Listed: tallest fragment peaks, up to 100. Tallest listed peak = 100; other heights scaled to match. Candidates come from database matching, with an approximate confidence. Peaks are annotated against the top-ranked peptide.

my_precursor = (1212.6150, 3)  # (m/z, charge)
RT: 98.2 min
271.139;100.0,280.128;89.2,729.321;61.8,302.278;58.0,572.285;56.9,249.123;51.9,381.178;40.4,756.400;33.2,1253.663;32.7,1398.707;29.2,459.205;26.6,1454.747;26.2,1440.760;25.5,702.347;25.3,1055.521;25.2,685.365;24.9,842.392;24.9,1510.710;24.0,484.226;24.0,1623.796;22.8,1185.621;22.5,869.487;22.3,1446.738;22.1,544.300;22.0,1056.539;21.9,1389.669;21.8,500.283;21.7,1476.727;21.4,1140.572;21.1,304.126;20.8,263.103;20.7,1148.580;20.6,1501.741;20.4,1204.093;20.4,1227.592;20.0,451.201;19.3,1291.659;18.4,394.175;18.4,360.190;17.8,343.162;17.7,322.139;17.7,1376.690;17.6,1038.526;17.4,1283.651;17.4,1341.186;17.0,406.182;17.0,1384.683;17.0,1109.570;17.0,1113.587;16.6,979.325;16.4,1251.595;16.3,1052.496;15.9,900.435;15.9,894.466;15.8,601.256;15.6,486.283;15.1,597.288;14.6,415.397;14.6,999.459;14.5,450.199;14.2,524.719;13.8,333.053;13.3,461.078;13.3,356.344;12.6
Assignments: 263.103 (y2-NH3), 271.139 (b3), 280.128 (y2), 304.126 (int(GYT-H2O)), 322.139 (int(GYT)), 343.162 (int(IND)), 360.190 (int(PYV)), 381.178 (y3), 459.205 (b5), 572.285 (b6), 601.256 (y5), 685.365 (b7), 729.321 (y7), 756.400 (b8), 842.392 (y8), 869.487 (b9), 1052.496 (y10-H2O), 1283.651 (b23²⁺), 1341.186 (b24²⁺), 1446.738 (b14-CH4SO), 1510.710 (b14), 1623.796 (b15)
Plausible peptides:
1) AAQMGILALM[Oxidation]VHEELNNKPYVINDLLGAGYTFN	probable
Formula: C163H255N41O49S2
Theoretical neutral mass: 3634.8164 Da
Bond coverage: 15 of 32
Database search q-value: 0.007
Neutral mass: 3634.823 Da

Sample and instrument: Sampled organism(s): Ectocarpus siliculosus. The sample: strain: Ec32; material: histones from isolated nuclei; extract: acid-extracted histones, SDS-PAGE gel band, protease digest. Cleaved with trypsin. The spectra come from Q Exactive HF-X, and fragmentation was by HCD.